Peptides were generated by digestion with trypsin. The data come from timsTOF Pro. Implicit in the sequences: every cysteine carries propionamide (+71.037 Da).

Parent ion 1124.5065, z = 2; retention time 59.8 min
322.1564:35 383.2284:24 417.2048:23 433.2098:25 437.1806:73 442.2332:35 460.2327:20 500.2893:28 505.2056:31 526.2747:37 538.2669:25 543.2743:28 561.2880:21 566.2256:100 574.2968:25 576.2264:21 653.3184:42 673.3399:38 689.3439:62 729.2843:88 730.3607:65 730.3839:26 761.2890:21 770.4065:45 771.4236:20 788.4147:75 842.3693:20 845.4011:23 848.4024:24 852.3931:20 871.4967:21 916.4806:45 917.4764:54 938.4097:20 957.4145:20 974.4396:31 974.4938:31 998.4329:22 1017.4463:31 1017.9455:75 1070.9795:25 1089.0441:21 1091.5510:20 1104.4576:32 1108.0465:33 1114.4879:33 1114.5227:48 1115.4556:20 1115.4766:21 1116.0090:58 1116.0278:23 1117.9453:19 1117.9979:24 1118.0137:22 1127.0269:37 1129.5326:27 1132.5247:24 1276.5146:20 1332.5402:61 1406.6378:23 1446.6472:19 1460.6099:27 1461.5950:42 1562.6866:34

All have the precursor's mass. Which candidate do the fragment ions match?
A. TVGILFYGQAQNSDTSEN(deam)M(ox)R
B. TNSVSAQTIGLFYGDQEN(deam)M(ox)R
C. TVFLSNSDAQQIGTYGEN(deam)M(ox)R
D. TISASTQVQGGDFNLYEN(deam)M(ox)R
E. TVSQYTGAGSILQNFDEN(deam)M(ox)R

Select D (TISASTQVQGGDFNLYEN(deam)M(ox)R). b and y ion matches: 3 for A, 3 for B, 3 for C, 15 for D and 3 for E.

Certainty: 0.90
Lower-ranked matches: TISASTQVQGGDFNLYENM(ox)R(cit) (confidence 0.10)
Peak annotations, assuming the first: 322.1564 y2 | 437.1806 y3 | 442.2332 b5-18 | 460.2327 b5 | 538.2669 internal FNLY | 543.2743 b6-18 | 561.2880 b6 | 566.2256 y4 | 689.3439 b7 | 729.2843 y5 | 770.4065 b8-18 | 788.4147 b8 | 842.3693 y6 | 916.4806 b9 | 938.4097 y16^2+ | 1017.4463 y18^2+ | 1116.0090 precursor-17^2+ | 1332.5402 y11 | 1406.6378 b14 | 1460.6099 y12